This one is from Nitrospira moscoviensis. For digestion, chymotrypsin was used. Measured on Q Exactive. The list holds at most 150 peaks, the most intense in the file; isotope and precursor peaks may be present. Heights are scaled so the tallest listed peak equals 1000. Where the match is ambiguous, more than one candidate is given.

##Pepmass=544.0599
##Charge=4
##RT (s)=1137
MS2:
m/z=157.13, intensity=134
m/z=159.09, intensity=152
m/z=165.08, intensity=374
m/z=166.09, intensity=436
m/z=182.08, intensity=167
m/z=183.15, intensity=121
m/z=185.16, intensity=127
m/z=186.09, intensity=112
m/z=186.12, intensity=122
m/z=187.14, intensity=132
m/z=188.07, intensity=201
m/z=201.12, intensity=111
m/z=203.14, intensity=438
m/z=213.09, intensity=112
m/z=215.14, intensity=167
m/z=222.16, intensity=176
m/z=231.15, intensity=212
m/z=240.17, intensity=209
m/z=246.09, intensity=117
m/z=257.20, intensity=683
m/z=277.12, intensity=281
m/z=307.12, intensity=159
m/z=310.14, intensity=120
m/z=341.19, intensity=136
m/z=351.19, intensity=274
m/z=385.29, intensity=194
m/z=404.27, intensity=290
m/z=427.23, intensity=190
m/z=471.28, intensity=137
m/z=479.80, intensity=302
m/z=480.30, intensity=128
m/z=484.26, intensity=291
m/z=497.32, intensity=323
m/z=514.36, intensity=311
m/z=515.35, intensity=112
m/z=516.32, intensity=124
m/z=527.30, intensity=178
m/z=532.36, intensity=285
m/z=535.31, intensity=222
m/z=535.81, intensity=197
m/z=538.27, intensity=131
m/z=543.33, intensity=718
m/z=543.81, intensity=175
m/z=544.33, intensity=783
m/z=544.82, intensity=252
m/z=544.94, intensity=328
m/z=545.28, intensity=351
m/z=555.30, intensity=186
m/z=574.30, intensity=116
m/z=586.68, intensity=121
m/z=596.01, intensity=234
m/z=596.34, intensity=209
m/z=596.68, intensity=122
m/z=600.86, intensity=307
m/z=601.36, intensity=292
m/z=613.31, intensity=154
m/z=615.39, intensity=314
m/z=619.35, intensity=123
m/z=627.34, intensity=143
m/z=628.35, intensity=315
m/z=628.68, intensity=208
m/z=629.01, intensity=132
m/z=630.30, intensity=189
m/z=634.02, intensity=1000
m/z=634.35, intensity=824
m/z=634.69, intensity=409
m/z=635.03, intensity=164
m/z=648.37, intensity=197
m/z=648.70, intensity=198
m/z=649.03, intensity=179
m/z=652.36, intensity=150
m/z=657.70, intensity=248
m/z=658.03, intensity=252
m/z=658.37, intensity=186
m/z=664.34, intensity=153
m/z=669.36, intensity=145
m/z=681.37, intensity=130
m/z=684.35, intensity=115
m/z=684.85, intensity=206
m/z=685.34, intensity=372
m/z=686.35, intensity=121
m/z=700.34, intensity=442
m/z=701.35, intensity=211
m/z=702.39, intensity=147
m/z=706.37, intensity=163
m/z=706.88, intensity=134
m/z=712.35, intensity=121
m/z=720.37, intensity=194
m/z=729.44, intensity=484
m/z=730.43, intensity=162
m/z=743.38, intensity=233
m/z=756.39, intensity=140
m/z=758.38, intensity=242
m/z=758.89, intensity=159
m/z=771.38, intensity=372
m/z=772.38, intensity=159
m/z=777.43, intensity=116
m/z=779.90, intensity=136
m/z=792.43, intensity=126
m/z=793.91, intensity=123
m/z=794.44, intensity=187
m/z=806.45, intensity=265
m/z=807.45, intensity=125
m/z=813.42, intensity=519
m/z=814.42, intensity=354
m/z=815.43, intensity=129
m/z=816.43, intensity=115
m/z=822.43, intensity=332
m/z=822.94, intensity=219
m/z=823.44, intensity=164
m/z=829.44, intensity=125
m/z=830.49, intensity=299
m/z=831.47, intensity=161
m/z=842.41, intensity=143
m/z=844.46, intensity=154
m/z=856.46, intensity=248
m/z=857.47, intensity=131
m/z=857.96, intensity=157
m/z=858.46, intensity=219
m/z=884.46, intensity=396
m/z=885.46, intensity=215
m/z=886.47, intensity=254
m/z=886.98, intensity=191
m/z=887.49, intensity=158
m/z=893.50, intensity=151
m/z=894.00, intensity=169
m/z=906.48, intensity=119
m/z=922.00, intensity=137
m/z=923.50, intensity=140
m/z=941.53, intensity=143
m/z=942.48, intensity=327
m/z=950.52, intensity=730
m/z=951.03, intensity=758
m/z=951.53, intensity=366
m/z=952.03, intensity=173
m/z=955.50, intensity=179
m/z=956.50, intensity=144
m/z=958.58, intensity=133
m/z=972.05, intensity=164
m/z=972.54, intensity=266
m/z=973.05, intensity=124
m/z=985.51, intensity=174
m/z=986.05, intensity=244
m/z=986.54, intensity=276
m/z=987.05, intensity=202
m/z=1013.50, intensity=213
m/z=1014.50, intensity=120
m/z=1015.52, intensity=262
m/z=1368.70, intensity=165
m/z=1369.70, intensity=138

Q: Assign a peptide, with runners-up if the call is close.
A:
  KKKFPSNKELSEARAANAAL	99%

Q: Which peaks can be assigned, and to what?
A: 634.02 [b17+++] | 634.35 [b17+++ isotope] | 951.03 [b17++ isotope] | 950.52 [b17++] | 257.20 [b2] | 203.14 [y2] | 634.69 [b17+++ 2nd isotope] | 951.53 [b17++ 2nd isotope] | 514.36 [b4-H2O] | 600.86 [b10++] | 479.80 [b8++] | 830.49 [b7] | 601.36 [b10++ isotope] | 404.27 [KKF internal] | 532.36 [b4] | 986.54 [b18++ isotope] | 886.47 [y9] | 658.03 [b18+++ isotope] | 657.70 [b18+++] | 986.05 [b18++] | 596.01 [b16+++] | 535.31 [b9-H2O++] | 596.34 [b16+++ isotope] | 240.17 [b2-NH3] | 987.05 [b18++ 2nd isotope] | 535.81 [b9-H2O++ isotope] | 385.29 [b3] | 427.23 [PSNK internal] | 658.37 [b18+++ 2nd isotope] | 955.50 [y10-H2O] | 952.03 [b17++ 3rd isotope] | 894.00 [b16++ isotope] | 635.03 [b17+++ 3rd isotope] | 893.50 [b16++] | 669.36 [y7-NH3] | 956.50 [y10-H2O isotope] | 941.53 [b17-H2O++] | 471.28 [b8-NH3++] | 958.58 [b8] | 681.37 [b19+++] | 480.30 [b8++ isotope] | 596.68 [b16+++ 2nd isotope]